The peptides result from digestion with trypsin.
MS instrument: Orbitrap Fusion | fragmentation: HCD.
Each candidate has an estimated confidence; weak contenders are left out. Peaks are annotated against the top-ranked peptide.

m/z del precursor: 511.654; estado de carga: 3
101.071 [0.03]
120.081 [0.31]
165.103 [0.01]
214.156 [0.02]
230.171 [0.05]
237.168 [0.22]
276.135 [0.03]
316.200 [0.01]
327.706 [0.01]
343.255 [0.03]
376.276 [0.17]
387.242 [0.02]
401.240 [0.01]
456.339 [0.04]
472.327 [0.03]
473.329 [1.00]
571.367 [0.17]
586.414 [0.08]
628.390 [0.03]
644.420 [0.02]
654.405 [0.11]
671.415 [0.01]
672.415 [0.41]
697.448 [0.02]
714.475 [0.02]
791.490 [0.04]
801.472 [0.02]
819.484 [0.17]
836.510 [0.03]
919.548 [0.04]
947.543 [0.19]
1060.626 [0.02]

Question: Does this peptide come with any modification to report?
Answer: Yes, the following: a TMT 6/10/11-plex tag on the N-terminus and a TMT 6/10/11-plex tag on K9.

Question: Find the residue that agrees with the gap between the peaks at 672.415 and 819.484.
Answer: The two peaks differ by 147.069; this matches phenylalanine (F), residue mass 147.068.

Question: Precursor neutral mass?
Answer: 1531.940 Da, the result of (m/z minus 1.00728) times 3.

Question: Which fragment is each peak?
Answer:
376.276,y1+ +K[TMT6plex]
473.329,y2+ +P
237.168,y2++
586.414,y3+ +L
714.475,y4+ +Q
343.255,b1+ +[TMT6plex]-L
456.339,b2+ +L
571.367,b3+ +D
672.415,b4+ +T
819.484,b5+ +F
947.543,b6+ +Q
1060.626,b7+ +L
697.448,y4-NH3+
654.405,b4-H2O+
801.472,b5-H2O+
644.420,a4+
791.490,a5+
919.548,a6+
276.135,internal-FQ
101.071,imm Q
120.081,imm F
230.171,cleaved tag

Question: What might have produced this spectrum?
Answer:
1. [TMT6plex]-LLDTFQLPK[TMT6plex] - 99%

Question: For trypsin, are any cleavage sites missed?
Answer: No site was missed.

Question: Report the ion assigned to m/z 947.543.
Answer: m/z 947.543: b6+, the first 6 residues (LLDTFQ), charge 1+.

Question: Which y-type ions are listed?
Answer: y1, y2, y3 and y4.